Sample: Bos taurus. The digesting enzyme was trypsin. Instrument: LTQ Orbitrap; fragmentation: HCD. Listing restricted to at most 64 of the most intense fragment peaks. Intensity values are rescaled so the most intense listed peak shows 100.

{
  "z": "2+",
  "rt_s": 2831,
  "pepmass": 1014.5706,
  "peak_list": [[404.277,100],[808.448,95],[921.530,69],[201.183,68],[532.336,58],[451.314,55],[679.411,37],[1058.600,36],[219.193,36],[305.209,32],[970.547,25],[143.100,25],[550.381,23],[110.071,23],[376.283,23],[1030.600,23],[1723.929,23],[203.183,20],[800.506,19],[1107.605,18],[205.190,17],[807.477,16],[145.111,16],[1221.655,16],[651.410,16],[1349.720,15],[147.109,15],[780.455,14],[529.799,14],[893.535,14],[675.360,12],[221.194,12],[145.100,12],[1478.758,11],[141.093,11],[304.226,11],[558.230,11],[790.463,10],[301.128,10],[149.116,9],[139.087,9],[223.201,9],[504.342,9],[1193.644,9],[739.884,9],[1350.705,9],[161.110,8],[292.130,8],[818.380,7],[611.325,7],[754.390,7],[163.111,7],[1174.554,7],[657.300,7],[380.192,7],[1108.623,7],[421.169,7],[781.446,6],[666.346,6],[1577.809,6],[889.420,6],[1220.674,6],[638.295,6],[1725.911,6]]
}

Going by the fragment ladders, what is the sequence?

Given a precursor m/z of 1014.5706 and a charge of 2+, the neutral mass equals 2027.127 Da.

y series, reading in from the C-terminus, initial value water plus a proton (19.018):
y1 451.314: +432.296 = K(+304.21)
y2 550.381: +99.067 = V
y4 807.477: +257.096 = possibly E + Q
y5 970.547: +163.070 = Y
y6 1107.605: +137.058 = H
y7 1220.674: +113.069 = L/I
The whole peptide (MH+) lies 807.46 above the last y ion, matching a gap, left open

b ladder (N-terminus first), start = proton (1.007):
b1 404.277: +403.270 = V with the terminal +304.21
b2 532.336: +128.059 = Q
b3 679.411: +147.075 = F
b4 808.448: +129.037 = E
b5 921.530: +113.082 = L/I
b6 1058.600: +137.070 = H
b7 1221.655: +163.055 = Y
b8 1349.720: +128.065 = Q
b9 1478.758: +129.038 = E
b10 1577.809: +99.051 = V
From the last b ion to the whole peptide (MH+ - H2O): 432.31 = K(+304.21)

The matched peptide reads (itraq8)-VQFELHYQEVK(itraq8) and has a calculated mass of 2027.130 Da. Caveat: nothing in these steps tells L from I.

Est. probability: 99%
Assigned peaks: 451.314 y1, 550.381 y2, 807.477 y4, 970.547 y5, 1107.605 y6, 1220.674 y7, 404.277 b1, 532.336 b2, 679.411 b3, 808.448 b4, 921.530 b5, 1058.600 b6, 529.799 b6++, 1221.655 b7, 611.325 b7++, 1349.720 b8, 675.360 b8++, 1478.758 b9, 739.884 b9++, 1577.809 b10, 790.463 y4-NH3, 666.346 b8-H2O++, 376.283 a1, 504.342 a2, 651.410 a3, 780.455 a4, 893.535 a5, 1030.600 a6, 292.130 int. YQ, 301.128 int. HY, 380.192 int. ELH, 421.169 int. YQE, 558.230 int. HYQE, 110.071 imm(H), 305.209 intact tag